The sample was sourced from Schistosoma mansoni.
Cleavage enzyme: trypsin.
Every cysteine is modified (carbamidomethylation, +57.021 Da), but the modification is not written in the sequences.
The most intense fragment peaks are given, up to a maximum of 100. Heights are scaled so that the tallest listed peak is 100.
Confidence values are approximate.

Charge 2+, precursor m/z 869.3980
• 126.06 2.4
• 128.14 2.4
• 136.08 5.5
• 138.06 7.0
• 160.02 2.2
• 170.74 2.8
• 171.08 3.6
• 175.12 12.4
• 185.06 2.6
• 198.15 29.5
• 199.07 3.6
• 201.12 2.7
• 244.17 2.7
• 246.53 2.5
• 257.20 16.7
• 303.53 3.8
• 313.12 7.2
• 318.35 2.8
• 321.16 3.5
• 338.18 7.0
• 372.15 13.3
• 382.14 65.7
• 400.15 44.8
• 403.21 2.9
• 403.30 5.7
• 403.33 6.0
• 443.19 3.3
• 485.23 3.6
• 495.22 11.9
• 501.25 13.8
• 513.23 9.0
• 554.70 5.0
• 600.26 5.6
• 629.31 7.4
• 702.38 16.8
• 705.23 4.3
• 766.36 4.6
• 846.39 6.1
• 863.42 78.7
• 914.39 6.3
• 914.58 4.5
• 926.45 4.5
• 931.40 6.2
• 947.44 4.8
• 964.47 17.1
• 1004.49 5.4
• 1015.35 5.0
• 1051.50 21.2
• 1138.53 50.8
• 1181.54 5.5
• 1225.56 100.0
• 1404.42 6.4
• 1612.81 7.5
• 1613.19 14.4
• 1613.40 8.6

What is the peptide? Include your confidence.
[Gln->pyro-Glu]-QSNSLSSSTPHQYYR
Estimated confidence: firm

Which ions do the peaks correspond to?
175.12 [y1 +R], 338.18 [y2 +Y], 501.25 [y3 +Y], 629.31 [y4 +Q], 766.36 [y5 +H], 863.42 [y6 +P], 964.47 [y7 +T], 1051.50 [y8 +S], 1138.53 [y9 +S], 1225.56 [y10 +S], 199.07 [b2 +[Gln->pyro-Glu]-QS], 313.12 [b3 +N], 400.15 [b4 +S], 513.23 [b5 +L], 600.26 [b6 +S], 321.16 [y2-NH3], 846.39 [y6-NH3], 947.44 [y7-NH3], 382.14 [b4-H2O], 495.22 [b5-H2O], 171.08 [a2], 372.15 [a4], 485.23 [a5], 201.12 [int(SL)], 136.08 [Imm-Y]

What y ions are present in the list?
y1, y2, y3, y4, y5, y6, y7, y8, y9 and y10.

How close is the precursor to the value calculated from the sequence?
The calculated m/z equals 869.3950; accordingly, the error equals +3.5 ppm.

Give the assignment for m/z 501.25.
It is y3 at m/z 501.25: the last 3 residues (YYR), charge 1+.